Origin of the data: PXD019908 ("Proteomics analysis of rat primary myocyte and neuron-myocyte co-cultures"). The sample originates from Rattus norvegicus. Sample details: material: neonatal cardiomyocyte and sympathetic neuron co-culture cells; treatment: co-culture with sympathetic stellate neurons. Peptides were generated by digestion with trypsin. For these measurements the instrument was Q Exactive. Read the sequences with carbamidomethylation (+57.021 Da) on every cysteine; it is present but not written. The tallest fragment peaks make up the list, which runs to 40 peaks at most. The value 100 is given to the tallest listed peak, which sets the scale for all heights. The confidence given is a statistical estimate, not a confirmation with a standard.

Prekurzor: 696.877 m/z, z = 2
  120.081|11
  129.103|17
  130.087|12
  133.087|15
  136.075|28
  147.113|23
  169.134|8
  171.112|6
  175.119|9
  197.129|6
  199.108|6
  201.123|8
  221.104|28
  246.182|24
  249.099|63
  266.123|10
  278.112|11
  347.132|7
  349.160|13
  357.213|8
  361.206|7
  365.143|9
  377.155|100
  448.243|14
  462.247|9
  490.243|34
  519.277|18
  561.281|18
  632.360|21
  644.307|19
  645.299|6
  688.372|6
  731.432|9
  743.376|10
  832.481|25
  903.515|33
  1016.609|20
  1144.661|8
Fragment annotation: 147.113 [y1 +K] | 246.182 [y2 +V] | 361.206 [y3 +D] | 448.243 [y4 +S] | 519.277 [y5 +A] | 632.360 [y6 +L] | 731.432 [y7 +V] | 832.481 [y8 +T] | 903.515 [y9 +A] | 1016.609 [y10 +L] | 1144.661 [y11 +Q] | 249.099 [b2 +[Gln->pyro-Glu]-QH] | 377.155 [b3 +Q] | 490.243 [b4 +L] | 561.281 [b5 +A] | 129.103 [y1-H2O] | 130.087 [y1-NH3] | 357.213 [y7-H2O++] | 644.307 [b6-H2O] | 645.299 [b6-NH3] | 743.376 [b7-H2O] | 221.104 [a2] | 349.160 [a3] | 462.247 [a4] | 688.372 [prec-NH3++] | 201.123 [internal TV] | 266.123 [internal HQ]
Best match: [Gln->pyro-Glu]-QHQLATVLASDVK (prob. 0.99)
Modifications: cyclisation to pyroglutamate on the N-terminus
Formula: C61H101N17O20
Calculated mass: 1391.7409 Da
Bond coverage: 11 of 12
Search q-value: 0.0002
Species: Rattus norvegicus
Precursor neutral mass: 1391.739 Da
Order not fixed by the main ion series: Q1-H2